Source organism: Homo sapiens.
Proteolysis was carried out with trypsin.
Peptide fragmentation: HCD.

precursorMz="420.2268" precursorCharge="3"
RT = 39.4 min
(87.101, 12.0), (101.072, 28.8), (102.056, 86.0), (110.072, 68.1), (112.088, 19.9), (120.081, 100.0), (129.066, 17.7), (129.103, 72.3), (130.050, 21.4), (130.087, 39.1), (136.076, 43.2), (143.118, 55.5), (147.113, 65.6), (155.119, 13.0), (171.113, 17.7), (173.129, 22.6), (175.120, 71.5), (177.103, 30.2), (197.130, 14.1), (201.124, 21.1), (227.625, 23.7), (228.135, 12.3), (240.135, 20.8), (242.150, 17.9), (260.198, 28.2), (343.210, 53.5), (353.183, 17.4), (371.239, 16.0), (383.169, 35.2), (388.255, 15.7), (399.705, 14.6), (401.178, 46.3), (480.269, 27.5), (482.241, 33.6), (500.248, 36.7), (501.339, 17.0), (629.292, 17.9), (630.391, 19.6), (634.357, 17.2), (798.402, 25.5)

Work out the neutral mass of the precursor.
The m/z less the proton mass (1.00728), all multiplied by 3, is 1257.659 Da.

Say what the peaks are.
101.072 is imm(Q), 102.056 is a1+, 112.088 is imm(R-NH3), 129.103 is y1-H2O+, 130.087 is y1-NH3+, 147.113 is y1+, 260.198 is y2+, 383.169 is b3-H2O+, 388.255 is y3+, 401.178 is b3+, 482.241 is b4-H2O+, 500.248 is b4+, 501.339 is y4+, 629.292 is b5+, 630.391 is y5+

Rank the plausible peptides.
ERDVEELQLK (99%)

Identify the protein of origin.
CAP-Gly domain-containing linker protein 1 (CLIP1, P30622), residues 955 to 964.

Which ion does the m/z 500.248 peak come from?
That peak, m/z 500.248, is b4+: the first 4 residues (ERDV), charge 1+.